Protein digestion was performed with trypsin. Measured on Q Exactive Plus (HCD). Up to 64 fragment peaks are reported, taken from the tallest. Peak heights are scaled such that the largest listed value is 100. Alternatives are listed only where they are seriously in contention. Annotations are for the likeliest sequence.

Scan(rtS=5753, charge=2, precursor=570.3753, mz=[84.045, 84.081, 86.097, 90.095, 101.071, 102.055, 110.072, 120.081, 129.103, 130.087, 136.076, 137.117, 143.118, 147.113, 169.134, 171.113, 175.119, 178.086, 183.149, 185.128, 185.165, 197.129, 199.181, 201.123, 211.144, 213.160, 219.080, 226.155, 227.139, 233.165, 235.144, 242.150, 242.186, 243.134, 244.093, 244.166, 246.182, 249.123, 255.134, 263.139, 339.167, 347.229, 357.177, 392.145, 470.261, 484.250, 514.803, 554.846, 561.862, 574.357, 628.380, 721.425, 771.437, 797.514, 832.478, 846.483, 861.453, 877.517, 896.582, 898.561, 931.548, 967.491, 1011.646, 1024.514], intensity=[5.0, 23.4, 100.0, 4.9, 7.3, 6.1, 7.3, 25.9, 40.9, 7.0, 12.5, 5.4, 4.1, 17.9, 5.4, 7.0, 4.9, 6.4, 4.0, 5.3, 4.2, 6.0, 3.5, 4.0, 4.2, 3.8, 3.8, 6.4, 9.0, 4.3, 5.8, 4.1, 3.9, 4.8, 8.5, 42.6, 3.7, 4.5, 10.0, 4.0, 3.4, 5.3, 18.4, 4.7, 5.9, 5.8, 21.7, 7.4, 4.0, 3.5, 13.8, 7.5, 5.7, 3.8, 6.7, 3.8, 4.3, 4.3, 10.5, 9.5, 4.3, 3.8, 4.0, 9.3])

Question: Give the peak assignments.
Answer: 147.113: y1 +K, 244.166: y2 +P, 898.561: y8, 1011.646: y9 +I, 242.186: b2 +KI, 797.514: b7, 896.582: b8 +V, 129.103: y1-H2O, 130.087: y1-NH3, 226.155: y2-H2O, 227.139: y2-NH3, 561.862: parent-NH3++, 84.045: immonium E-H2O, 84.081: immonium K-NH3, 86.097: immonium L/I, 102.055: immonium E

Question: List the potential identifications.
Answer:
  KIELSILVPK	99%

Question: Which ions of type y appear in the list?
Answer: y1, y2, y8 and y9.

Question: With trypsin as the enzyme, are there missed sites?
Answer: Yes, 1; the enzyme did not cut after K1.

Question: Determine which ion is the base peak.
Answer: m/z 86.097 is identified as immonium L/I, representing the immonium ion of leucine or isoleucine.

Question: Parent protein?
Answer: Mothers against decapentaplegic homolog (Smox, Q9TZQ2), residues 125 to 134.